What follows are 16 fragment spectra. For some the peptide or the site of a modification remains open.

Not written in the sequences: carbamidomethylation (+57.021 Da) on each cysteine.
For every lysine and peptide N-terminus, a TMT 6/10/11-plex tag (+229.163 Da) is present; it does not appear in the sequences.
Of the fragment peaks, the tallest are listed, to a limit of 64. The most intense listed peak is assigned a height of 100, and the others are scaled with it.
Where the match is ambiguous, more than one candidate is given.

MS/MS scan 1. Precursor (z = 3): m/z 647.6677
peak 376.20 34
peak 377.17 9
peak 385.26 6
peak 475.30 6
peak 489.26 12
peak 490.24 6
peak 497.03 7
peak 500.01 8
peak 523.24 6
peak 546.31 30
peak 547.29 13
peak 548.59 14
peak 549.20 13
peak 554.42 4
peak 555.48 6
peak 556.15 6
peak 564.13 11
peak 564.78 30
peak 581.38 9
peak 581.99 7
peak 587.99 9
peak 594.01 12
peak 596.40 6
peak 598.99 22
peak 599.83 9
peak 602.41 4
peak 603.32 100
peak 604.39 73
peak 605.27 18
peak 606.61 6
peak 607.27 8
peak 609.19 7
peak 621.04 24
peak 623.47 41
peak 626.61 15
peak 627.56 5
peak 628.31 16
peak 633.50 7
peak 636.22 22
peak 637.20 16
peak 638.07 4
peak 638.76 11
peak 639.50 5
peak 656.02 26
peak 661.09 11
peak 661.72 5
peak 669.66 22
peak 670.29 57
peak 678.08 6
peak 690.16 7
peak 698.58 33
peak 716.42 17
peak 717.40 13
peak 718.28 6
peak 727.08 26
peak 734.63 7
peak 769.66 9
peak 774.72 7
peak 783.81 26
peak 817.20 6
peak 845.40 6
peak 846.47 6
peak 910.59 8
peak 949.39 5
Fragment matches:
376.20: y(1)
377.17: y(1) isotope
475.30: b(6)++
489.26: y(2)
523.24: b(3)-H3PO4
546.31: y(3)
547.29: y(3) isotope
548.59: b(7)++
564.13: b(8)-H3PO4++
603.32: y(4)
636.22: b(4)-H3PO4
670.29: b(9)++
698.58: b(10)++
716.42: y(5)
727.08: b(11)++
783.81: b(12)++
845.40: y(6)
949.39: b(6)
Match: SHS[+79.9663]ITNM[+15.9949]EIGGLK
Probability correct: 0.45
Could also be: SHSIT[+79.9663]NM[+15.9949]EIGGLK (0.30); S[+79.9663]HSITNM[+15.9949]EIGGLK (0.25)
The doubt is over which residue is modified.

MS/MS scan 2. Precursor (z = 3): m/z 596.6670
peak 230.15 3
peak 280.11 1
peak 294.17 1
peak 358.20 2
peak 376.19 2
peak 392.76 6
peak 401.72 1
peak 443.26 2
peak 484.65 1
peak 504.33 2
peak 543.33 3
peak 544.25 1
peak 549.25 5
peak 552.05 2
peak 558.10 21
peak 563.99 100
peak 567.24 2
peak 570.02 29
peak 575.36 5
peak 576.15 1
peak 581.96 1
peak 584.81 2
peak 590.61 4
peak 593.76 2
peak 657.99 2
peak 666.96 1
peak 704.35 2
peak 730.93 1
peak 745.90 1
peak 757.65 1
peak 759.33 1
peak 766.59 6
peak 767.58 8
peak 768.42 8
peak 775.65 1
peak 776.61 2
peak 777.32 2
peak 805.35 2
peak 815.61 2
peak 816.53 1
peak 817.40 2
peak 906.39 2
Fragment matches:
392.76: b(3)-H3PO4++
504.33: y(2)
552.05: y(8)-H3PO4++
558.10: b(6)-H3PO4++ or y(3)-NH3
563.99: parent-H3PO4+++
575.36: y(3)
590.61: parent-H2O+++
Match: KQS[+79.9663]TTEAQK
Probability correct: 0.90
Could also be: KQST[+79.9663]TEAQK (0.05)
The doubt is over which residue is modified.
Bond coverage: 2 of 8

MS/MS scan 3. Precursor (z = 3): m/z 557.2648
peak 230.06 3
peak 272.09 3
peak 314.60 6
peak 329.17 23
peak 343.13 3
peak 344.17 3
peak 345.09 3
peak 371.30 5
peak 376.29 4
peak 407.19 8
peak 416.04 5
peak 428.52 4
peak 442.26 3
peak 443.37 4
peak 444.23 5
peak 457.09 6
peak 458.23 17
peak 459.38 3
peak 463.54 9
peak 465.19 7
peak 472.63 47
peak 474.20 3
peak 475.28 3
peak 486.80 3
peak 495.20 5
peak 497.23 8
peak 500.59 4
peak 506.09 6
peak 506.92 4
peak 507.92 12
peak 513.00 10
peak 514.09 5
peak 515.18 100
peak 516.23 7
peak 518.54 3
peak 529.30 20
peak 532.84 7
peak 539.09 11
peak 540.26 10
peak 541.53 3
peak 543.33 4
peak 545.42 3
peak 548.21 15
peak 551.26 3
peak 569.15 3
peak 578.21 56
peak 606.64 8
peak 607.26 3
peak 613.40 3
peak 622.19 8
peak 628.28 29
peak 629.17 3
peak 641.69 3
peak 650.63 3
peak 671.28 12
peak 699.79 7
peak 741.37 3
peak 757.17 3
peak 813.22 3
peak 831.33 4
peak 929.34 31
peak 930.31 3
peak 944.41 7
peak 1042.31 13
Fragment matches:
272.09: y(2)
314.60: y(6)++
329.17: y(3)
371.30: y(7)++
458.23: y(4)
459.38: y(4) isotope
465.19: b(6)++
472.63: b(7)-H3PO4++
497.23: y(5)-H2O
515.18: y(5)
516.23: y(5) isotope
529.30: b(8)-H3PO4++
539.09: b(2)-H2O
548.21: y(11)-H2O++
578.21: b(8)++
606.64: b(9)++
628.28: y(6)
629.17: y(6) isotope
671.28: b(10)++
741.37: y(7)
831.33: b(6)-H3PO4
929.34: b(6)
930.31: b(6) isotope
944.41: b(7)-H3PO4
1042.31: b(7)
Match: CS[+79.9663]SLGDLLGEGPR
Probability correct: 0.50
Could also be: CSS[+79.9663]LGDLLGEGPR (0.45)
The doubt is over which residue is modified.

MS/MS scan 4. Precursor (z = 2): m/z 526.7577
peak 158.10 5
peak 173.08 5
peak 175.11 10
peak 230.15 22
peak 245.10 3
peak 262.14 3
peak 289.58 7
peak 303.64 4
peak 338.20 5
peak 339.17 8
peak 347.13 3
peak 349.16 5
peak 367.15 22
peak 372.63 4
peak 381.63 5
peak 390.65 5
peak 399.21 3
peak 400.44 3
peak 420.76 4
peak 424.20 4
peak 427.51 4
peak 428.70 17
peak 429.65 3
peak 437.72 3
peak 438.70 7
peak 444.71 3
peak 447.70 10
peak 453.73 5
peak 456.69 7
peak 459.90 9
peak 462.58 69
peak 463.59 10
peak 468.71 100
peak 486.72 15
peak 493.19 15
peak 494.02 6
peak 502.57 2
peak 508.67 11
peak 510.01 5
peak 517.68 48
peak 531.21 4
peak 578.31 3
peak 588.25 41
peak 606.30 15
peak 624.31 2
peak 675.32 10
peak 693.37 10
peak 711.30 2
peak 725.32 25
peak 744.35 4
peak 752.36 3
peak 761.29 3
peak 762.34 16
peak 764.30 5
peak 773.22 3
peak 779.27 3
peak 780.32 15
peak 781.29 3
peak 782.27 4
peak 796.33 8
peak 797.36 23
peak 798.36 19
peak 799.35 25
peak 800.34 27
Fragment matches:
158.10: y(1)-NH3
175.11: y(1)
245.10: y(2)-NH3
262.14: y(2)
339.17: a(1)
349.16: y(3)
367.15: b(1)
424.20: b(2)
462.58: y(4)
463.59: y(4) isotope
493.19: b(3)-H3PO4
494.02: b(3)-H3PO4 isotope
517.68: parent-H2O++
531.21: y(5)-H3PO4
588.25: y(6)-H3PO4
606.30: b(4)-H3PO4
693.37: b(5)-H3PO4
780.32: b(6)-H3PO4
781.29: b(6)-H3PO4 isotope
Match: HGS[+79.9663]LSSR
Probability correct: 0.70
Could also be: HGSLS[+79.9663]SR (0.25)
The doubt is over which residue is modified.

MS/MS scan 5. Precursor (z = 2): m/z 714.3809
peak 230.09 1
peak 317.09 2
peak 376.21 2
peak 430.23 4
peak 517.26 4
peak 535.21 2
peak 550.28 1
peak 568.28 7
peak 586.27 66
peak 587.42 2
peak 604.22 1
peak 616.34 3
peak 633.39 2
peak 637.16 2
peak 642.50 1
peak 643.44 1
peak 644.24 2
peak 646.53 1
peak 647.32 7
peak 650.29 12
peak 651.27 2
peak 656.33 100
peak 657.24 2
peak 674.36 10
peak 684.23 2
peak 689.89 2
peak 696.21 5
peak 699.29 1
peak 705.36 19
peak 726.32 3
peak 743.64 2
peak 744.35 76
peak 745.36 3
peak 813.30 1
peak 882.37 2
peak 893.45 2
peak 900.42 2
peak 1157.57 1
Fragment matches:
376.21: y(1)
430.23: b(2)
517.26: b(3)
550.28: y(3)
586.27: b(4)-H3PO4
587.42: b(4)-H3PO4 isotope
647.32: y(4)
684.23: b(4)
705.36: parent-H2O++
726.32: y(5)-H2O
744.35: y(5)
745.36: y(5) isotope
900.42: y(7)-H3PO4
Match: SLSS[+79.9663]PPSSK
Probability correct: 0.99
Bond coverage: 6 of 8

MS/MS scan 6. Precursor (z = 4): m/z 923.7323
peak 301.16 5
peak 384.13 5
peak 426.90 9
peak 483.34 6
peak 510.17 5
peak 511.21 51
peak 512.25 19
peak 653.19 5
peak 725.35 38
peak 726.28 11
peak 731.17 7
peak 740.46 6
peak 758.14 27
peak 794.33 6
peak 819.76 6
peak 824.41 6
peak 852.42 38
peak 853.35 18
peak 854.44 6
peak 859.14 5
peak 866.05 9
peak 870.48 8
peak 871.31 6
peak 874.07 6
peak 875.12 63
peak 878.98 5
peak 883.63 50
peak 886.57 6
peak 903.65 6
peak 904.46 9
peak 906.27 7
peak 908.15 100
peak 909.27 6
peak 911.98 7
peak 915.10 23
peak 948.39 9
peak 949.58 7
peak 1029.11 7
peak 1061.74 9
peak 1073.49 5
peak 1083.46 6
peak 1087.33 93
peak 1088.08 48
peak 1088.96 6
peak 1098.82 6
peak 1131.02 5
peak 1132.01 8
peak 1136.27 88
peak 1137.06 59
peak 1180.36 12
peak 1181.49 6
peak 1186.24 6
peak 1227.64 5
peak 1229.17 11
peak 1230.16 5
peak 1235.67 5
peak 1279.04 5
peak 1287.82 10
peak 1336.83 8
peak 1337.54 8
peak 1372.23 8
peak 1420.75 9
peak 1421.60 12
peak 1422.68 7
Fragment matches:
301.16: b(1)
426.90: b(6)++
483.34: a(3)
511.21: b(3)
512.25: b(3) isotope
725.35: y(16)+++
758.14: y(18)-H3PO4+++ or y(17)+++
852.42: b(6)
853.35: b(6) isotope
870.48: b(22)+++
874.07: y(12)++
1083.46: y(7)
1087.33: y(16)++
1136.27: y(17)++
1180.36: y(19)-H3PO4++
1229.17: y(19)++
1235.67: b(10)
1287.82: y(21)-H3PO4++
1336.83: y(21)++
1420.75: y(23)++
1421.60: b(12)
1422.68: b(12) isotope
Match: APLPPM[+15.9949]PASQSVPQDLAHIQERPAS[+79.9663]CIVK
Probability correct: 0.99
Bond coverage: 9 of 28

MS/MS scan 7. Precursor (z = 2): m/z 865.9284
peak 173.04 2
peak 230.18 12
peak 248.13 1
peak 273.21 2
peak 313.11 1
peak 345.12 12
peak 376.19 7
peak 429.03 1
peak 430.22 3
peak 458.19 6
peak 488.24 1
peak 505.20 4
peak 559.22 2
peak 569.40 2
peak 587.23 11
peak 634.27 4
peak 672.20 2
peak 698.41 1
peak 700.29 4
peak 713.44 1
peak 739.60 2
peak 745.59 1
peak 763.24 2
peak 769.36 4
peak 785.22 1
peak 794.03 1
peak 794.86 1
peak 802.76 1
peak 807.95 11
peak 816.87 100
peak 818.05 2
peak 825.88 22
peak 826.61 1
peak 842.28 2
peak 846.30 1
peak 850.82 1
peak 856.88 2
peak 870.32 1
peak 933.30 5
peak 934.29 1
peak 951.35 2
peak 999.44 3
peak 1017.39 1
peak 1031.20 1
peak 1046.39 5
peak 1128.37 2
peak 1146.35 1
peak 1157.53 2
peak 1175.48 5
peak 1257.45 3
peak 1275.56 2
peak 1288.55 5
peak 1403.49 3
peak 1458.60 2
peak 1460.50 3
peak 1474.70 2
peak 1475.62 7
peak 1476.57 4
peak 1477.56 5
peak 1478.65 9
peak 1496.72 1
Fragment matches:
345.12: b(1)
376.19: y(1)
430.22: a(2)
458.19: b(2)
505.20: y(2)
559.22: a(3)
587.23: b(3)
634.27: y(3)
700.29: b(4)
769.36: b(5)-H3PO4
816.87: parent-H3PO4++
856.88: parent-H2O++
870.32: b(6)-H3PO4
933.30: y(6)-H3PO4
934.29: y(6)-H3PO4 isotope
951.35: b(6)-NH3
999.44: b(7)-H3PO4
1046.39: y(7)-H3PO4
1175.48: y(8)-H3PO4
1257.45: b(9)-H3PO4
1288.55: y(9)-H3PO4
Match: DIEIS[+79.9663]TEEEK
Probability correct: 0.80
Could also be: DIEIST[+79.9663]EEEK (0.20)
The doubt is over which residue is modified.

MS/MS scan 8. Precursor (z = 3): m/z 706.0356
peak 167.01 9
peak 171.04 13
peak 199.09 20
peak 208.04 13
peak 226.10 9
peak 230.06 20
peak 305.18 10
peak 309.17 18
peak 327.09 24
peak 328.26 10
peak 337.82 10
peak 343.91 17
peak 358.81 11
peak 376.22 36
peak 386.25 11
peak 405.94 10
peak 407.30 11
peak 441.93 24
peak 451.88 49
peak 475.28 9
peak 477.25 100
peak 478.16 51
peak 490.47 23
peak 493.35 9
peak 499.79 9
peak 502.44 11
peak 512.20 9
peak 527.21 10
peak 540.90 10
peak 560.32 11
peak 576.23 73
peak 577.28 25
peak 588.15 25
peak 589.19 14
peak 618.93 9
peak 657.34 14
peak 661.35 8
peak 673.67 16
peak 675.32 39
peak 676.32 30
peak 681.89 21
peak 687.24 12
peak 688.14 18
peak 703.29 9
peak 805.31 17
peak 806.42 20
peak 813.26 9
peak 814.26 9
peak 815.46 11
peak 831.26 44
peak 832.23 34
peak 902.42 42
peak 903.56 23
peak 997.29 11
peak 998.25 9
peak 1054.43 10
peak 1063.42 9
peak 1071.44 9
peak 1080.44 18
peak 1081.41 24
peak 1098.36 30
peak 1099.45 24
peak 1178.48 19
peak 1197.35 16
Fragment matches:
376.22: y(1)
451.88: y(6)++
475.28: b(3)
477.25: y(2)
502.44: y(7)++
560.32: a(4)
576.23: y(3)
577.28: y(3) isotope
657.34: b(5)-H2O
673.67: parent-H3PO4+++
675.32: b(5)
805.31: y(5)
831.26: b(7)-H3PO4
902.42: y(6)
903.56: y(6) isotope
Match: TSGLSSS[+79.9663]PSTPTQVTK
Probability correct: 0.70
Could also be: TSGLSS[+79.9663]SPSTPTQVTK (0.10); TSGLSSSPST[+79.9663]PTQVTK (0.10); TSGLSSSPS[+79.9663]TPTQVTK (0.05)
The doubt is over which residue is modified.

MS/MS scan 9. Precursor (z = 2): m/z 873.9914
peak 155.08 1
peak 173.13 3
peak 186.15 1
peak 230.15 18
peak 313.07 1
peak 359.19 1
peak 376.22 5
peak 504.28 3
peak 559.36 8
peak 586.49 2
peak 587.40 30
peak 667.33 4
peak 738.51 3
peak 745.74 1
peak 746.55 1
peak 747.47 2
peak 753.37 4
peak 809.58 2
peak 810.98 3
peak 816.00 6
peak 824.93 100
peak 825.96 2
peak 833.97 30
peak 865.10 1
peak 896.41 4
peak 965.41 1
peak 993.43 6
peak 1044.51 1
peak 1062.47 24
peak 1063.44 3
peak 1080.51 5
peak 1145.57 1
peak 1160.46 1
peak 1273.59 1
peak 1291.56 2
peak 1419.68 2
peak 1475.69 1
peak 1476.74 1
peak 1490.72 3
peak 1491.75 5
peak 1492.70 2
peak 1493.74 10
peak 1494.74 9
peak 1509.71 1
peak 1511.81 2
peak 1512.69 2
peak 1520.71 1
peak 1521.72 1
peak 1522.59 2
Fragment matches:
376.22: y(1)
504.28: y(2)
559.36: a(1)
587.40: b(1)
738.51: y(4)
753.37: b(3)-H3PO4
809.58: y(5)
824.93: parent-H3PO4++
896.41: y(6)
965.41: y(7)-H3PO4
1062.47: y(8)-H3PO4 or b(6)-H2O
1080.51: b(6)
1145.57: b(7)-H3PO4
1273.59: b(8)-H3PO4
Match: KPS[+79.9663]SAAYQK
Probability correct: 0.90
Could also be: KPSS[+79.9663]AAYQK (0.05)
The doubt is over which residue is modified.
Bond coverage: 7 of 8

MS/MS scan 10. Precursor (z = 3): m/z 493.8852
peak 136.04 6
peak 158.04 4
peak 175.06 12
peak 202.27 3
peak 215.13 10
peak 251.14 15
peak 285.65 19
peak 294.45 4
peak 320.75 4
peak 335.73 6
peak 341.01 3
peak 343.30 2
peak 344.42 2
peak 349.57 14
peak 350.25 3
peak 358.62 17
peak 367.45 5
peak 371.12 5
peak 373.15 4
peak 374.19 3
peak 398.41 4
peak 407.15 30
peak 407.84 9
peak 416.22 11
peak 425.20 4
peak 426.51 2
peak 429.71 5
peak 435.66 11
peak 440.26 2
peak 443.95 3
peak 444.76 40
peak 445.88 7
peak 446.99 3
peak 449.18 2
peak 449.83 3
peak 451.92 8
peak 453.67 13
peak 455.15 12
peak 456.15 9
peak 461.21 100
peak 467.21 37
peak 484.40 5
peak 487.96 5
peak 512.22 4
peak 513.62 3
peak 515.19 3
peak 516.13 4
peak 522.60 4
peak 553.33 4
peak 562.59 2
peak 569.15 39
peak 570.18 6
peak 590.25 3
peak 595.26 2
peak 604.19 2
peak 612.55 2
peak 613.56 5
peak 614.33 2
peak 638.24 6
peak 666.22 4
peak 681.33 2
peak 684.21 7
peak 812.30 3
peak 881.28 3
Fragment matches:
136.04: Imm-Y
175.06: y(1)
251.14: b(2)++
349.57: b(4)-H3PO4++
425.20: y(3)
435.66: b(6)-H3PO4++
461.21: parent-H3PO4+++
512.22: y(4)
522.60: b(8)-H3PO4++
569.15: y(5)
604.19: b(9)-H3PO4++
684.21: y(6)
812.30: y(7)
881.28: y(8)-H3PO4
Match: RDS[+79.9663]QDGSSYR
Probability correct: 0.99
Bond coverage: 7 of 9

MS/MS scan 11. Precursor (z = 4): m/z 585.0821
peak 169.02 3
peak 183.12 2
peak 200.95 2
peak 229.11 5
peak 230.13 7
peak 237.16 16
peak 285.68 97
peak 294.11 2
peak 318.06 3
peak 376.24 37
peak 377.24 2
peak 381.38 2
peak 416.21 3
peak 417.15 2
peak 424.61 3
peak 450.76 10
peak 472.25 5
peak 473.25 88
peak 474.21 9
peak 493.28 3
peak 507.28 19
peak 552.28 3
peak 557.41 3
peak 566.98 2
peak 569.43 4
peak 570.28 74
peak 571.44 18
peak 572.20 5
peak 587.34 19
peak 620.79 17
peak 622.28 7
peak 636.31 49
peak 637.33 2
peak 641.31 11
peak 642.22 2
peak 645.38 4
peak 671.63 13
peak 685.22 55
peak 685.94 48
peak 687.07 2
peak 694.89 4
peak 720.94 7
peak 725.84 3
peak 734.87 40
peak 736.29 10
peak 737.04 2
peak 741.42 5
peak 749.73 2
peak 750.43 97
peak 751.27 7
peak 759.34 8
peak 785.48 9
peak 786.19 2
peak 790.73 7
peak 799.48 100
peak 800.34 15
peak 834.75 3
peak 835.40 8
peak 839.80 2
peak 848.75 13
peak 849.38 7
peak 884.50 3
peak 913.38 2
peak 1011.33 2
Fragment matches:
237.16: y(2)++
285.68: y(3)++
294.11: b(1)++
376.24: y(1)
377.24: y(1) isotope
416.21: b(3)++
450.76: b(4)-H3PO4++
473.25: y(2)
474.21: y(2) isotope
507.28: b(5)-H3PO4++
552.28: y(3)-H2O
570.28: y(3)
571.44: y(3) isotope
587.34: b(1)
620.79: b(6)++
636.31: b(7)-H3PO4++
641.31: y(4)
642.22: y(4) isotope
685.22: b(7)++
725.84: b(8)-H2O++
734.87: b(8)++
750.43: b(9)-H3PO4++
799.48: b(9)++
835.40: b(11)-H3PO4++
848.75: b(10)++
Match: KPFS[+79.9663]IEEVEVAPPK
Probability correct: 0.99
Bond coverage: 10 of 13

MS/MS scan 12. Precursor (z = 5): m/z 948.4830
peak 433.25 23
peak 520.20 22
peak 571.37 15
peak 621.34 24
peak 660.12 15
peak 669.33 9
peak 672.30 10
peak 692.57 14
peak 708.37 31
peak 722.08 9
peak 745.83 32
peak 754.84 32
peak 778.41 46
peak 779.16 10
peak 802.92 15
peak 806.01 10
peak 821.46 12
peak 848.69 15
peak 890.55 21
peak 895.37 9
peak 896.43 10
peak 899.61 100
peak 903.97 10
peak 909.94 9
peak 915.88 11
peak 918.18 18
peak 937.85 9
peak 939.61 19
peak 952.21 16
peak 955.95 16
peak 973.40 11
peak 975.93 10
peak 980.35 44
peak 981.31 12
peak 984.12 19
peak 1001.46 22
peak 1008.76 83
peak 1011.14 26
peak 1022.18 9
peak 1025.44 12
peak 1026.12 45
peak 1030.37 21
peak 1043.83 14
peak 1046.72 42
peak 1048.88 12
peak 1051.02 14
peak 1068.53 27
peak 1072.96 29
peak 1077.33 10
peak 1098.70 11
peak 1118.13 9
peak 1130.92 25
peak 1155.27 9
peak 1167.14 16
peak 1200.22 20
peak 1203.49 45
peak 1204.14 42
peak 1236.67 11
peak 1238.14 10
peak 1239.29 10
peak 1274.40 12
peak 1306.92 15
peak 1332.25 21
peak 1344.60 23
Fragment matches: none made
Match: unknown

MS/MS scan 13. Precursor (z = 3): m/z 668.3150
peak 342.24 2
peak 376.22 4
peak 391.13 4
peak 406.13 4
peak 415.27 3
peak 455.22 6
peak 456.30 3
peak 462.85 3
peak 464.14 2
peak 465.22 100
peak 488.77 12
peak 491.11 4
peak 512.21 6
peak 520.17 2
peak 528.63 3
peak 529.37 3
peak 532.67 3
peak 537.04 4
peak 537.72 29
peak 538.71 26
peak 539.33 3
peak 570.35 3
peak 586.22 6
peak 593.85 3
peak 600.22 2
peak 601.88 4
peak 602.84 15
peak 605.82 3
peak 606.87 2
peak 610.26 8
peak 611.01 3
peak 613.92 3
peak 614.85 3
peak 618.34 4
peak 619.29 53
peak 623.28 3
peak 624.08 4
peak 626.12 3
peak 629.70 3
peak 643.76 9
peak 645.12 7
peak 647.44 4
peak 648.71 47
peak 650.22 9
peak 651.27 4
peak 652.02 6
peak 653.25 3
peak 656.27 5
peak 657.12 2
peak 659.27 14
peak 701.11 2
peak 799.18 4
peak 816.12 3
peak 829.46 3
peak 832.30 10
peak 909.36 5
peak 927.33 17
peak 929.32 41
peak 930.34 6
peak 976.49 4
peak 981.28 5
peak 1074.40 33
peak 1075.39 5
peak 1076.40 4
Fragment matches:
465.22: y(8)++
488.77: b(7)-H3PO4++
520.17: y(4)
537.72: b(7)++ or b(8)-H3PO4++
600.22: b(4)-H3PO4
602.84: y(10)++
829.46: b(6)-H3PO4
832.30: y(7)
909.36: b(6)-H2O
927.33: b(6)
929.32: y(8)
930.34: y(8) isotope
976.49: b(7)-H3PO4
1074.40: b(7)
1075.39: b(7) isotope
Match: TSS[+79.9663]LTQFPPSQSEER
Probability correct: 0.45
Could also be: TS[+79.9663]SLTQFPPSQSEER (0.40); T[+79.9663]SSLTQFPPSQSEER (0.05)
The doubt is over which residue is modified.

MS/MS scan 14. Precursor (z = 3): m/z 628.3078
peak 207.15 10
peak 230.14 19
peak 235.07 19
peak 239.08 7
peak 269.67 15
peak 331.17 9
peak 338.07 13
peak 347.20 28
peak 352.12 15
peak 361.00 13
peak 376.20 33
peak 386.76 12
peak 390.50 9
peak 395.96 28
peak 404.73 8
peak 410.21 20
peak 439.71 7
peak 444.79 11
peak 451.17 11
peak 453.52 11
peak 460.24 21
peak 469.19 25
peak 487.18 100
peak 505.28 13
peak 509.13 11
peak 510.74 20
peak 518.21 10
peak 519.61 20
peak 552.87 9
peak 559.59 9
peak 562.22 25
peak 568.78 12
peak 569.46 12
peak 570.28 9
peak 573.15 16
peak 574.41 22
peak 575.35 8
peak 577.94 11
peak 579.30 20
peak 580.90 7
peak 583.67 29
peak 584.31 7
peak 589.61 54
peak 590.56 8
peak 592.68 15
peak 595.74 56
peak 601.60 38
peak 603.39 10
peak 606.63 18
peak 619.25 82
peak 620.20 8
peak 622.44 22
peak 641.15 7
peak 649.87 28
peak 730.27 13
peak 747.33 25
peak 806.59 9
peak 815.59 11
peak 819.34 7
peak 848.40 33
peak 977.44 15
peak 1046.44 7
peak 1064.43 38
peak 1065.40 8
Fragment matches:
331.17: b(1)
361.00: b(5)-H3PO4++
376.20: y(1)
404.73: b(6)-H3PO4++
410.21: b(5)++
444.79: b(6)-H2O++
453.52: b(6)++
469.19: b(7)-H3PO4++
487.18: b(3)-H3PO4
509.13: b(7)-H2O++
518.21: b(7)++ or y(11)+++
519.61: b(8)-H3PO4++
559.59: b(8)-H2O++
562.22: y(2)
568.78: b(8)++
583.67: b(9)-H3PO4++
584.31: b(4)-H3PO4
595.74: parent-H3PO4+++
601.60: y(8)++
619.25: y(3)
620.20: y(3) isotope
622.44: parent-H2O+++
649.87: y(9)++
730.27: y(4)-NH3
747.33: y(4)
819.34: b(5)
848.40: y(5)
977.44: y(6)
1046.44: y(7)-H2O
1064.43: y(7)
1065.40: y(7) isotope
Match: TSS[+79.9663]PHSETQGWK
Probability correct: 0.70
Could also be: TS[+79.9663]SPHSETQGWK (0.25)
The doubt is over which residue is modified.

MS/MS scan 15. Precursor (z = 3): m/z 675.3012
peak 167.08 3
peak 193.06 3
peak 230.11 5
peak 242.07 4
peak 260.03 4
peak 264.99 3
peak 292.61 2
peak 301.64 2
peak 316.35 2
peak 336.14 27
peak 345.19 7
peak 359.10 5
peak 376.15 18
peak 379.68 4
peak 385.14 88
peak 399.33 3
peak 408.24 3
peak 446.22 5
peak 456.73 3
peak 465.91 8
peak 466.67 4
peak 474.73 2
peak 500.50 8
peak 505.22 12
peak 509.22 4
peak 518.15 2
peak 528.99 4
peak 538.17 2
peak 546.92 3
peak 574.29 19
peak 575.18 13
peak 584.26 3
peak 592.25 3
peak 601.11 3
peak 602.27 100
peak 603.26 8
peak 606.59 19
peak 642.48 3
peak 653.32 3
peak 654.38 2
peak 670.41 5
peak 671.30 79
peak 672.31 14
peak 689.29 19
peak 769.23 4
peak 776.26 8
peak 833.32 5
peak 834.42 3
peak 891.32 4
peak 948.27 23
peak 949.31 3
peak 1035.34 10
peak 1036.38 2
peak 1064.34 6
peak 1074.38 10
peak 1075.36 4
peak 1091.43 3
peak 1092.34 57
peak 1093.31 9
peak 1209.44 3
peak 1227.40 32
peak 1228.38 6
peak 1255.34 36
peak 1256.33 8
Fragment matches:
336.14: y(4)-H3PO4++
359.10: b(1)
376.15: y(1)
385.14: y(4)++
474.73: b(7)++
505.22: y(2)
509.22: b(8)-H2O++
518.15: b(8)++
574.29: y(3)-H3PO4
671.30: y(4)-H3PO4
689.29: b(4)
769.23: y(4)
776.26: b(5)
891.32: y(6)-H3PO4
948.27: b(7)
949.31: b(7) isotope
1035.34: b(8)
1036.38: b(8) isotope
1074.38: b(9)-H2O
1092.34: b(9)
1093.31: b(9) isotope
1255.34: b(10)
1256.33: b(10) isotope
Match: ESENSGDSGYPS[+79.9663]EK
Probability correct: 0.99
Bond coverage: 9 of 13

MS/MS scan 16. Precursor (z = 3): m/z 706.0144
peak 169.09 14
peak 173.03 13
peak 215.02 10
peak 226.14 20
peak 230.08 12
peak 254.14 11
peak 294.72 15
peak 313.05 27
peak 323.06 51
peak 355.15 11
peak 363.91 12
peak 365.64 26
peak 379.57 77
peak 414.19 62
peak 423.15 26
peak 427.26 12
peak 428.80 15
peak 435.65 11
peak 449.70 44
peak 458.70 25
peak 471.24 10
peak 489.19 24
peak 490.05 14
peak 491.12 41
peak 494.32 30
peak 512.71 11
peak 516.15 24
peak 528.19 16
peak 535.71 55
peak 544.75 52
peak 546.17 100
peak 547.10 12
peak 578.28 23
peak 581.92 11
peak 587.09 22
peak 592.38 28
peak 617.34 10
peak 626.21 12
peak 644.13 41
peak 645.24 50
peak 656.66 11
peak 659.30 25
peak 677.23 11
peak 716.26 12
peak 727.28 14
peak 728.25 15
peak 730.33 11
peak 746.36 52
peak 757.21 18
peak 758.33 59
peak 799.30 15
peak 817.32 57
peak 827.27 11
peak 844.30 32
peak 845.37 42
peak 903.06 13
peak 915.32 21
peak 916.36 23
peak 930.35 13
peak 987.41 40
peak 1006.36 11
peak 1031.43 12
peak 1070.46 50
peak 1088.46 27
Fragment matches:
215.02: y(3)++
323.06: b(4)++ or y(6)++
458.70: y(9)++ or b(7)++
489.19: y(5)-H3PO4
491.12: b(2)
516.15: y(11)-H3PO4++
535.71: b(9)-H2O++
544.75: b(9)++
546.17: y(6)-H3PO4
547.10: y(6)-H3PO4 isotope
587.09: y(5)
644.13: y(6)
645.24: b(4)
659.30: y(7)-H3PO4
730.33: a(5)
746.36: y(8)-H3PO4
757.21: y(7)
758.33: b(5)
817.32: a(6) or y(9)-H3PO4
827.27: y(8)-NH3 or b(6)-H2O
844.30: y(8)
845.37: b(6)
915.32: y(9)
916.36: b(7)
987.41: b(8)
1031.43: y(11)-H3PO4
1070.46: b(9)-H2O
1088.46: b(9)
Match: NM[+15.9949]PGLSAATLASLGGTSS[+79.9663]R
Probability correct: 0.55
Could also be: NM[+15.9949]PGLSAATLASLGGTS[+79.9663]SR (0.35); NM[+15.9949]PGLSAATLASLGGT[+79.9663]SSR (0.10)
The doubt is over which residue is modified.

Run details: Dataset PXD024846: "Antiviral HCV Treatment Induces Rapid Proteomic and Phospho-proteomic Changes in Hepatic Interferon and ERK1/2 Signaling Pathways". The sample derives from Homo sapiens. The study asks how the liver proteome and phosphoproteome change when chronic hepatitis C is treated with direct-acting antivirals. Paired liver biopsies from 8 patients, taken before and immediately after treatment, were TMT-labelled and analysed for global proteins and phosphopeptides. Note that the instrument was Orbitrap Fusion. Fragments were measured at unit resolution, so match them within 0.5 m/z.